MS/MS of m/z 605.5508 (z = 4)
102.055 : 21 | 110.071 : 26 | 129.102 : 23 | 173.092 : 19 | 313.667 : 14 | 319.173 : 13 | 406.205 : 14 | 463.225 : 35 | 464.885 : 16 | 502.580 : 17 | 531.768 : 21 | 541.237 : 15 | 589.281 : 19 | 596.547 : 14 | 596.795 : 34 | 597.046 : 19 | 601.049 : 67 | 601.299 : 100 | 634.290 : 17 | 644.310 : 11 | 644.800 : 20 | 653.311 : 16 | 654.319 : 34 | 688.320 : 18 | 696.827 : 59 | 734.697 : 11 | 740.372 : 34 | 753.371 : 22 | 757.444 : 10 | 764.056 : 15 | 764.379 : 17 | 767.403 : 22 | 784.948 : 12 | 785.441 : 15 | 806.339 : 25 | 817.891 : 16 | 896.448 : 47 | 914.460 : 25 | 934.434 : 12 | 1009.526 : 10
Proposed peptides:
1) EASDRILELSQDKKGDGNGSSGR (99%)
Formula: C96H163N33O40 | Theoretical neutral mass: 2418.1735 Da | Matched intensity: 80% | Source protein: Uncharacterized protein (Amuc_2112, B2UPP3) | Residues: 943-965 | Neutral mass: 2418.174 Da | Stretches of unproven order: S3-L7, G15-D16, G17-N18, S21-R23
Labelled peaks:
102.055 : 21 a1 | 110.071 : 26 ? | 129.102 : 23 ? | 173.092 : 19 a2 | 313.667 : 14 ? | 319.173 : 13 y3 | 406.205 : 14 y4 | 463.225 : 35 y5 | 464.885 : 16 y14(3+) | 502.580 : 17 y15(3+) | 531.768 : 21 y11(2+) | 541.237 : 15 b5-H2O | 589.281 : 19 y12(2+) | 596.547 : 14 ? | 596.795 : 34 ? | 597.046 : 19 ? | 601.049 : 67 prec-H2O(4+) | 601.299 : 100 prec-NH3(4+) | 634.290 : 17 y7 | 644.310 : 11 y13-H2O(2+) | 644.800 : 20 y13-NH3(2+) | 653.311 : 16 y13(2+) | 654.319 : 34 b6-H2O | 688.320 : 18 y14-NH3(2+) | 696.827 : 59 y14(2+) | 734.697 : 11 ? | 740.372 : 34 y21(3+) | 753.371 : 22 y15(2+) | 757.444 : 10 ? | 764.056 : 15 y22(3+) | 764.379 : 17 ? | 767.403 : 22 b7-H2O | 784.948 : 12 ? | 785.441 : 15 ? | 806.339 : 25 y9 | 817.891 : 16 y16(2+) | 896.448 : 47 b8-H2O | 914.460 : 25 b8 | 934.434 : 12 y10 | 1009.526 : 10 b9-H2O

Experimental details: Source organism: Akkermansia muciniphila ATCC BAA-835. Experimental condition: strain: MucT (ATCC BAA-835); material: cells; medium: basal medium; treatment: vehicle control; time: 21 h. Digestion protease: trypsin. Data were collected with HCD fragmentation on Orbitrap Exploris 480.